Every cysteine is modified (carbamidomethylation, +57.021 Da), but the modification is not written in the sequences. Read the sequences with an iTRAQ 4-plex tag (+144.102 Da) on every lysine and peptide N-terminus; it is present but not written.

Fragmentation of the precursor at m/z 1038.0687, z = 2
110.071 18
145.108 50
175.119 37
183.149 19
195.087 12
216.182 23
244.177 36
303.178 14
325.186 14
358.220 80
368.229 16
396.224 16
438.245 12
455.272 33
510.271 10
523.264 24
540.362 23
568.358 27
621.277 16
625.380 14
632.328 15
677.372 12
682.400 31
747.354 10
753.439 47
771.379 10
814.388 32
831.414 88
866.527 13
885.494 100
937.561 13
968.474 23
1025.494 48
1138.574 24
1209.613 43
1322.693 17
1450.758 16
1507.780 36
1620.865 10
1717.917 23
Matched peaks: 175.119 = y1 +R; 303.178 = y3 +GA; 621.277 = y6 +GCT; 831.414 = y8 +PL; 968.474 = y9 +H; 1025.494 = y10 +G; 1138.574 = y11 +L; 1209.613 = y12 +A; 1322.693 = y13 +I; 1450.758 = y15 +GA; 1507.780 = y16 +G; 1620.865 = y17 +L; 1717.917 = y18 +P; 244.177 = b1 +V; 358.220 = b2 +N; 455.272 = b3 +P; 568.358 = b4 +L; 625.380 = b5 +G; 682.400 = b6 +G; 753.439 = b7 +A; 866.527 = b8 +I; 937.561 = b9 +A; 814.388 = y8-NH3; 438.245 = b3-NH3; 216.182 = a1; 540.362 = a4; 195.087 = int(GH); 325.186 = int(NPL); 396.224 = int(PLGGA); 110.071 = immonium H; 145.108 = whole tag
Possible identities:
* VNPLGGAIALGHPLGCTGAR (99%)
Calculated monoisotopic mass: 2074.1228 Da; Error: +0.0 ppm; Share of listed intensity explained: 80%; Residues the ladder does not order: P13-L14, G15-T17, G18-A19

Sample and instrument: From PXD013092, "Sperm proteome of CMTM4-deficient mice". This one is from Mus musculus. Sample conditions: material: sperm; itraq mix: Cmtm4 knockout and wild type. The peptides come from proteins digested with trypsin. Note that the instrument was Q Exactive.